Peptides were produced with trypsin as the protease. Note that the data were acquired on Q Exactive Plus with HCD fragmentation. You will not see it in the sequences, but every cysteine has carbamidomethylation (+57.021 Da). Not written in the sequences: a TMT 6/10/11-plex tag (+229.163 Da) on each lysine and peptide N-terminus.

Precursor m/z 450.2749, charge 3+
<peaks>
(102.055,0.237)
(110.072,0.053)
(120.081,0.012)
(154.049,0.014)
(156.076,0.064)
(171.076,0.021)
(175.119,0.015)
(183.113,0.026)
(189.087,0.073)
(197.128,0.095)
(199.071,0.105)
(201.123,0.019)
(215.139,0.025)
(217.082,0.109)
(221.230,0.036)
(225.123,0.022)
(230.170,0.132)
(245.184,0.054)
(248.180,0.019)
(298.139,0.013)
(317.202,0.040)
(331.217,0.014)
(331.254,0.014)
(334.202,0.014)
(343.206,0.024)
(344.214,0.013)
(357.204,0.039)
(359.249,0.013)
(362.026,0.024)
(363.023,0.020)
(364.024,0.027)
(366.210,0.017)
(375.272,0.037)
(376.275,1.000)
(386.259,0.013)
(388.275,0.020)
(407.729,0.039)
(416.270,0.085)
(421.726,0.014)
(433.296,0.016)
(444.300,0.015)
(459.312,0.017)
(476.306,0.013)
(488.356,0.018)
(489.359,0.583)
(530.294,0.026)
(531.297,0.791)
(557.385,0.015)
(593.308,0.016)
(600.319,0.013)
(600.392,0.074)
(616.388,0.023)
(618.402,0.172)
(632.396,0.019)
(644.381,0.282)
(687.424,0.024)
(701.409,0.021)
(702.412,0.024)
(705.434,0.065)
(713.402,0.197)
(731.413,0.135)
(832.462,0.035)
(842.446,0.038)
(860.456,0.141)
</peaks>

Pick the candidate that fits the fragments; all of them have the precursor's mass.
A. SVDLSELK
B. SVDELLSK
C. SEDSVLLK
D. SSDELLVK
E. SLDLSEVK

SVDLSELK, choice A. Matched b and y ions per candidate: 11 for A, 4 for B, 5 for C, 2 for D and 2 for E.

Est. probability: 99%
Matched peaks: 102.055: Imm-E; 183.113: int. LS-H2O; 189.087: int. SE-CO; 199.071: int. SE-H2O; 201.123: int. LS; 217.082: int. SE; 230.170: cleaved tag; 245.184: y2^2+; 317.202: b1; 344.214: y4-H2O^2+; 359.249: y1-NH3; 376.275: y1; 388.275: a2; 416.270: b2; 489.359: y2; 531.297: b3; 600.392: y3-H2O; 616.388: a4; 618.402: y3; 644.381: b4; 687.424: y4-H2O; 705.434: y4; 713.402: b5-H2O; 731.413: b5; 832.462: a6; 842.446: b6-H2O; 860.456: b6